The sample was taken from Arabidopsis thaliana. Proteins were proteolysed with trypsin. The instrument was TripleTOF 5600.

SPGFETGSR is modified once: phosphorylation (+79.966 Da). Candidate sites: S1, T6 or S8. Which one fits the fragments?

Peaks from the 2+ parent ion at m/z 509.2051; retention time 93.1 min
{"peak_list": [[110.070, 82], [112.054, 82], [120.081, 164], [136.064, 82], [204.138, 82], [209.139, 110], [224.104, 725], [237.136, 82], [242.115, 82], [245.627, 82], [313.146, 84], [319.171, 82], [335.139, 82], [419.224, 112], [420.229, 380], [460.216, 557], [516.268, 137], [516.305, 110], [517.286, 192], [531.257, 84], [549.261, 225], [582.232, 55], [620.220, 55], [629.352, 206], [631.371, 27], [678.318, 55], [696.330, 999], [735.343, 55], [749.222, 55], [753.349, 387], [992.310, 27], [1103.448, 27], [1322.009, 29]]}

Site = S1; peptide = S[Phospho]PGFETGSR. Ion evidence (y5 at 549.261, y6 at 696.330 and y7 at 753.349) fits S1, not T6. Ion evidence (y5 at 549.261, y6 at 696.330 and y7 at 753.349) fits S1, not S8.

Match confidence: firm
Identified fragments:
imm. F 120.081
b3-H3PO4 224.104
y3 319.171
parent-H3PO4++ 460.216
y5-H2O 531.257
y5 549.261
y6-H2O 678.318
y6 696.330
y7-H2O 735.343
y7 753.349